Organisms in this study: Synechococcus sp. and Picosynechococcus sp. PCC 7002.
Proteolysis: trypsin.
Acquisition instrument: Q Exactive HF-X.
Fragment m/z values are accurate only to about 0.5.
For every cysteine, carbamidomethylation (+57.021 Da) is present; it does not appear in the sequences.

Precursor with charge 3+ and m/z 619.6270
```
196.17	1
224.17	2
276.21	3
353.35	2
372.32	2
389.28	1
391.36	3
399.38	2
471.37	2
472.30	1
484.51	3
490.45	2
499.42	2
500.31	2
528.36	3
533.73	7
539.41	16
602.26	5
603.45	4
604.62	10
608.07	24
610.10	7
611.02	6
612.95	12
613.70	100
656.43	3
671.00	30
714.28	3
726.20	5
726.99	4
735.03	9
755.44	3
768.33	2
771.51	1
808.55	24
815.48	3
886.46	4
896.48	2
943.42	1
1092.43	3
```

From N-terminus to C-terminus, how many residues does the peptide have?
Peptide length = 15 residues.

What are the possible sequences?
1. QLFQDPGQQTWESHR | 0.99

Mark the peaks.
671.00: y11^2
808.55: y13^2
539.41: y13^3
604.62: y10-18^2
735.03: y12^2
656.43: b11-18^2
714.28: y5
528.36: y4
815.48: y6
500.31: b4-17
499.42: b4-18
943.42: y7
389.28: b3

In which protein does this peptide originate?
tRNA modification GTPase MnmE (mnmE, B1XKC3, Picosynechococcus sp.), residues 37 to 51.

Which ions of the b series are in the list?
b3.

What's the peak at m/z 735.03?
m/z 735.03 represents y12^2, namely the last 12 residues (QDPGQQTWESHR), charge 2+.